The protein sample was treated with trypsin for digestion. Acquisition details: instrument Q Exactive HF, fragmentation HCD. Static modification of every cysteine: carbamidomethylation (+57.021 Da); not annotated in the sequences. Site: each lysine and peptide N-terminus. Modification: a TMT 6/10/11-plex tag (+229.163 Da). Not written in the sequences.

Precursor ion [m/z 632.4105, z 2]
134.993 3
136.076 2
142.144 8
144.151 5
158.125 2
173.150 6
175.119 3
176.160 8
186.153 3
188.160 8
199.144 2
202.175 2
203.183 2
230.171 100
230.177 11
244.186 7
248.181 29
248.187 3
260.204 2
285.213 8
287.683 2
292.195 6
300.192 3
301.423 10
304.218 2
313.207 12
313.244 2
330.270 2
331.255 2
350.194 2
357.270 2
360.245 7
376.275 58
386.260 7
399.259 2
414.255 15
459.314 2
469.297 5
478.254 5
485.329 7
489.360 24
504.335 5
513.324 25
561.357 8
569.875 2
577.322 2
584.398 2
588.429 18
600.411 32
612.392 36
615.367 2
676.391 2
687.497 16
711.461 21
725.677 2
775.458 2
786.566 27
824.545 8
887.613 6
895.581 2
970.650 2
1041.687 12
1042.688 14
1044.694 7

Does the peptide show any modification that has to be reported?
Yes, the peptide is modified: oxidation on M1.

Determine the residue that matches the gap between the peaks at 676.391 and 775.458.
The interval measures 99.067 and matches valine (V), residue mass 99.068.

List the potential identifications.
1. M(ox)TVVVLK [very high]

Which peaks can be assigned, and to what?
230.171 cleaved tag | 300.192 internal-TVV | 376.275 y1 | 399.259 internal-TVVV | 414.255 b2-CH4SO | 478.254 b2 | 489.360 y2 | 513.324 b3-CH4SO | 577.322 b3 | 588.429 y3 | 600.411 precursor-CH4SO 2+ | 612.392 b4-CH4SO | 676.391 b4 | 687.497 y4 | 711.461 b5-CH4SO | 775.458 b5 | 786.566 y5 | 824.545 b6-CH4SO | 887.613 y6

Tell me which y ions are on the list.
y1, y2, y3, y4, y5 and y6.

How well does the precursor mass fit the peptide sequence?
The m/z calculates to 632.4092, so the error is +2.1 ppm.

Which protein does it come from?
Synaptotagmin-11 (Syt11, Q9R0N3), residues 307 to 313.